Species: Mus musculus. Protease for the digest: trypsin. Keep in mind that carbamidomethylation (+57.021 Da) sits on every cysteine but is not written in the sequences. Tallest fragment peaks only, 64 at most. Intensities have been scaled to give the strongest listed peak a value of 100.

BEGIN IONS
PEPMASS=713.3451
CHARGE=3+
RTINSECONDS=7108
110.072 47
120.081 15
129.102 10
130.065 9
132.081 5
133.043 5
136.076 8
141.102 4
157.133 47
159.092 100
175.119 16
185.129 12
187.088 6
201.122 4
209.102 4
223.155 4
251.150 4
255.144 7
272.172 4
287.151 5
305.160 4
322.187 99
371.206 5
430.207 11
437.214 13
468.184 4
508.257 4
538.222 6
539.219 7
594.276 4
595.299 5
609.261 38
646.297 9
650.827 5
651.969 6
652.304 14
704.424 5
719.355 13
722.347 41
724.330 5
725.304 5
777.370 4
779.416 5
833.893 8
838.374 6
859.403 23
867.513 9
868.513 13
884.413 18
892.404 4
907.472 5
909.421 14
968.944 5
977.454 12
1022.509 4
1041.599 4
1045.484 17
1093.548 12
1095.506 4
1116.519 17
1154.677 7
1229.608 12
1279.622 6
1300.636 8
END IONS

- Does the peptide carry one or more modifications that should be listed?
  No reportable modification.

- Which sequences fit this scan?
  1) ALWTNDHALAWHLGDDFR (prob. 0.99)

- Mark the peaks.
  * 159.092 = imm(W)
* 322.187 = y2
* 157.133 = a2
* 110.072 = imm(H)
* 722.347 = y6
* 609.261 = y5
* 859.403 = y7
* 884.413 = y15^2+
* 1045.484 = y8
* 1116.519 = y9
* 175.119 = y1
* 120.081 = imm(F)
* 909.421 = b8
* 652.304 = y16^3+ 13C
* 437.214 = y3
* 719.355 = y12^2+
* 185.129 = b2
* 1229.608 = y10
* 977.454 = y16^2+
* 1093.548 = b10
* 430.207 = y7^2+
* 833.893 = y14^2+
* 1300.636 = y11
* 651.969 = y16^3+
* 838.374 = b7
* 1279.622 = b11
* 371.206 = b3
* 968.944 = y16-NH3^2+
* 650.827 = y11^2+
* 1022.509 = b9
* 468.184 = int. TNDH
* 209.102 = int. HA
* 892.404 = b8-NH3
* 223.155 = int. HL-CO
* 251.150 = int. HL
* 305.160 = y2-NH3